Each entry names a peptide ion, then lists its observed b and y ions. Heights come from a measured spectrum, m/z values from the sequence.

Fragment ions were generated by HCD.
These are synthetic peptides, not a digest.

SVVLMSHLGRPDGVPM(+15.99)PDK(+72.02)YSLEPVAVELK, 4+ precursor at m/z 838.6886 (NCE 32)
147.113 , 552 "y1"; 187.108 , 317 "b2"; 260.197 , 174 "y2"; 280.176 , 71 "y5^2"; 286.176 , 185 "b3";
378.237 , 224 "y7^2"; 389.239 , 268 "y3"; 393.222 , 58 "b11^3"; 399.260 , 116 "b4"; 488.308 , 102 "y4";
530.301 , 14 "b5"; 559.345 , 311 "y5"; 597.308 , 54 "b17^3"; 624.348 , 33 "y11^2"; 646.843 , 18 "b12^2";
658.413 , 30 "y6"; 675.353 , 97 "b13^2"; 724.406 , 21 "y12^2"; 724.888 , 245 "b14^2"; 755.466 , 999 "y7";
846.932 , 574 "b16^2"; 884.509 , 309 "y8"; 903.963 , 52 "y15^2"; 924.497 , 9 "b9"; 952.490 , 119 "y16^2";
952.971 , 306 "b18^2"; 997.593 , 114 "y9"; 1002.024 , 139 "y17^2"; 1030.535 , 8 "y18^2"; 1031.519 , 83 "b28^3";
1053.030 , 266 "b19^2"; 1080.598 , 55 "b10"; 1084.625 , 308 "y10"; 1134.561 , 196 "b20^2"; 1136.574 , 64 "y20^2";
1247.688 , 295 "y11"; 1292.678 , 15 "b12"; 1299.141 , 113 "b23^2"; 1347.667 , 24 "b24^2"; 1448.768 , 113 "b14";
1904.936 , 23 "b18"

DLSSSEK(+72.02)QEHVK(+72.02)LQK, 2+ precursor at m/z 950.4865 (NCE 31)
147.113 , 751 "y1"; 229.118 , 999 "b2"; 275.171 , 344 "y2"; 316.150 , 224 "b3"; 388.255 , 878 "y3";
403.182 , 46 "b4"; 490.214 , 107 "b5"; 588.372 , 963 "y4"; 619.257 , 111 "b6"; 641.362 , 229 "y9^2";
687.440 , 583 "y5"; 705.883 , 19 "y10^2"; 749.399 , 463 "y11^2"; 756.862 , 90 "b12^2"; 792.915 , 160 "y12^2";
813.404 , 120 "b13^2"; 819.373 , 109 "b7"; 824.499 , 503 "y6"; 836.431 , 389 "y13^2"; 892.973 , 107 "y14^2";
947.432 , 15 "b8"; 953.541 , 538 "y7"; 1076.474 , 151 "b9"; 1081.600 , 166 "y8"; 1213.533 , 114 "b10";
1281.716 , 410 "y9"; 1312.602 , 174 "b11"; 1410.759 , 253 "y10"; 1497.791 , 150 "y11"; 1512.718 , 483 "b12";
1584.823 , 169 "y12"; 1625.802 , 235 "b13"; 1671.855 , 161 "y13"

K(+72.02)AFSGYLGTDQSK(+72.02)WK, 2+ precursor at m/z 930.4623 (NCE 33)
147.113 , 168 "y1"; 272.160 , 789 "b2"; 333.192 , 217 "y2"; 419.229 , 650 "b3"; 533.308 , 241 "y3";
563.282 , 61 "b5"; 620.340 , 372 "y4"; 726.346 , 76 "b6"; 748.399 , 299 "y5"; 863.426 , 242 "y6";
964.473 , 173 "y7"; 1021.495 , 999 "y8"; 1134.579 , 580 "y9"; 1297.642 , 198 "y10"; 1354.664 , 408 "y11";
1441.696 , 492 "y12"; 1588.764 , 295 "y13"; 1659.801 , 72 "y14"

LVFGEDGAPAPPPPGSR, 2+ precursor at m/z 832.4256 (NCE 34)
175.119 , 44 "y1"; 213.160 , 92 "b2"; 319.172 , 8 "y3"; 360.228 , 12 "b3"; 416.225 , 55 "y4";
417.250 , 5 "b4"; 438.240 , 9 "y9^2"; 513.278 , 105 "y5"; 546.292 , 11 "b5"; 610.331 , 126 "y6";
661.319 , 6 "b6"; 707.383 , 476 "y7"; 718.341 , 7 "b7"; 778.421 , 42 "y8"; 789.378 , 25 "b8";
875.473 , 999 "y9"; 946.510 , 58 "y10"; 957.468 , 9 "b10"; 1003.532 , 143 "y11"; 1118.559 , 96 "y12";
1151.573 , 5 "b12"; 1247.601 , 27 "y13"; 1248.626 , 24 "b13"; 1304.623 , 74 "y14"; 1451.691 , 63 "y15"

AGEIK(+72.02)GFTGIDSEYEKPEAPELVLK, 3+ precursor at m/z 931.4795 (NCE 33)
129.066 , 296 "b2"; 147.113 , 470 "y1"; 258.108 , 999 "b3"; 260.197 , 483 "y2"; 359.265 , 128 "y3";
371.193 , 304 "b4"; 472.349 , 140 "y4"; 698.445 , 244 "y6"; 769.482 , 121 "y7"; 835.383 , 156 "b15^2";
958.996 , 241 "y17^2"; 995.577 , 989 "y9"; 1009.520 , 148 "y18^2"; 1046.552 , 237 "b10"; 1083.054 , 147 "y19^2";
1111.565 , 646 "y20^2"; 1123.672 , 284 "y10"; 1211.623 , 281 "y21^2"; 1252.715 , 154 "y11"; 1415.778 , 142 "y12";
1746.880 , 205 "y15"

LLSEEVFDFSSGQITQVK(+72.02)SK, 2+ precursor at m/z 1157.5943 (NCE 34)
147.113 , 103 "y1"; 227.175 , 326 "b2"; 234.145 , 355 "y2"; 314.207 , 170 "b3"; 434.261 , 999 "y3";
443.250 , 85 "b4"; 533.329 , 553 "y4"; 572.293 , 182 "b5"; 661.388 , 275 "y5"; 671.361 , 67 "b6";
762.436 , 666 "y6"; 875.520 , 202 "y7"; 933.456 , 51 "b8"; 1003.578 , 77 "y8"; 1060.600 , 200 "y9";
1147.632 , 268 "y10"; 1234.664 , 357 "y11"; 1381.732 , 250 "y12"; 1496.759 , 218 "y13"; 1643.828 , 216 "y14";
1742.896 , 76 "y15"

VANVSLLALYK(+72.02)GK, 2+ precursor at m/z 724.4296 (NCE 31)
147.113 , 70 "y1"; 171.113 , 442 "b2"; 204.134 , 211 "y2"; 285.156 , 999 "b3"; 384.224 , 161 "b4";
404.250 , 424 "y3"; 471.256 , 46 "b5"; 489.305 , 2 "y8^2"; 567.314 , 497 "y4"; 584.340 , 88 "b6";
651.377 , 3 "b12^2"; 674.895 , 2 "y12^2"; 680.398 , 333 "y5"; 697.424 , 36 "b7"; 751.435 , 505 "y6";
768.461 , 34 "b8"; 864.519 , 480 "y7"; 881.545 , 8 "b9"; 977.603 , 239 "y8"; 1044.609 , 4 "b10";
1064.635 , 729 "y9"; 1163.703 , 63 "y10"; 1244.725 , 3 "b11"; 1277.746 , 66 "y11"; 1348.783 , 27 "y12"

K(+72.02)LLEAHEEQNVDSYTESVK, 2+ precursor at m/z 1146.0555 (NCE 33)
147.113 , 494 "y1"; 246.181 , 191 "y2"; 314.207 , 999 "b2"; 333.213 , 739 "y3"; 427.292 , 788 "b3";
462.256 , 400 "y4"; 556.334 , 287 "b4"; 563.304 , 654 "y5"; 575.791 , 64 "b9^2"; 627.371 , 190 "b5";
632.812 , 410 "b10^2"; 682.346 , 129 "b11^2"; 726.367 , 198 "y6"; 739.860 , 113 "b12^2"; 764.430 , 530 "b6";
783.376 , 158 "b13^2"; 813.399 , 693 "y7"; 832.874 , 282 "y14^2"; 868.392 , 180 "y15^2"; 893.473 , 431 "b7";
928.426 , 563 "y8"; 989.455 , 341 "y17^2"; 1022.515 , 457 "b8"; 1027.494 , 140 "y9"; 1045.997 , 88 "y18^2";
1141.537 , 321 "y10"; 1150.574 , 448 "b9"; 1264.617 , 378 "b10"; 1269.596 , 211 "y11"; 1363.685 , 427 "b11";
1398.638 , 418 "y12"; 1478.712 , 368 "b12"; 1527.681 , 410 "y13"; 1565.744 , 175 "b13"; 1664.740 , 398 "y14";
1728.807 , 79 "b14"; 1735.777 , 291 "y15"; 1864.820 , 84 "y16"

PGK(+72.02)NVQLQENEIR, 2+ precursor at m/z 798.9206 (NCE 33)
155.081 , 62 "b2"; 175.119 , 224 "y1"; 288.203 , 217 "y2"; 355.198 , 650 "b3"; 417.246 , 69 "y3";
469.241 , 459 "b4"; 531.289 , 197 "y4"; 568.309 , 253 "b5"; 660.331 , 218 "y5"; 696.367 , 120 "b6";
788.390 , 496 "y6"; 809.452 , 64 "b7"; 901.474 , 701 "y7"; 1029.532 , 999 "y8"; 1066.553 , 30 "b9";
1128.601 , 518 "y9"; 1242.644 , 667 "y10"; 1309.638 , 34 "b11"; 1442.760 , 82 "y11"; 1499.781 , 220 "y12"